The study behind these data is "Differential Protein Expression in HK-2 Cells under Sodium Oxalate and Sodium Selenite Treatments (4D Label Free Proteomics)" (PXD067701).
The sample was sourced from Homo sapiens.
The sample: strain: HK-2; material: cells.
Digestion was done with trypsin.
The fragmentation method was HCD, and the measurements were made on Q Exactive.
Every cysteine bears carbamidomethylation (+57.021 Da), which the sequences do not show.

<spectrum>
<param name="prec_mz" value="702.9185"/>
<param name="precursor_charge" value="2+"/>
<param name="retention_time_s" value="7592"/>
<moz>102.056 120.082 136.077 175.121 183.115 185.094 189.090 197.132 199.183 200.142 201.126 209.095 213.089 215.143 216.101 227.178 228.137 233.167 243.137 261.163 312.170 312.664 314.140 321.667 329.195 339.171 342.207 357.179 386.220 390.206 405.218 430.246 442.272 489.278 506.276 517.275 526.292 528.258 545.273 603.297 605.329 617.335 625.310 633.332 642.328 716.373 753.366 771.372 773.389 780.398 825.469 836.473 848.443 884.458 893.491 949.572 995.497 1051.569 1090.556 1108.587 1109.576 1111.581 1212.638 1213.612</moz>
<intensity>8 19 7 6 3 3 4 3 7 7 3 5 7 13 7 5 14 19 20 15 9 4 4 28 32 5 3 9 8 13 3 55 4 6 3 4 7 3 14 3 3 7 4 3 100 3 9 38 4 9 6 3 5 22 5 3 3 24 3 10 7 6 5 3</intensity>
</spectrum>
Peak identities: [(102.056, "Imm-E"), (120.082, "Imm-F"), (200.142, "a2"), (228.137, "b2"), (339.171, "b3-H2O"), (357.179, "b3"), (836.473, "y7"), (949.572, "y8")]
First choice: NLEVLLFTIQSK
Confidence in the match: 30%
Measured neutral mass: 1403.822 Da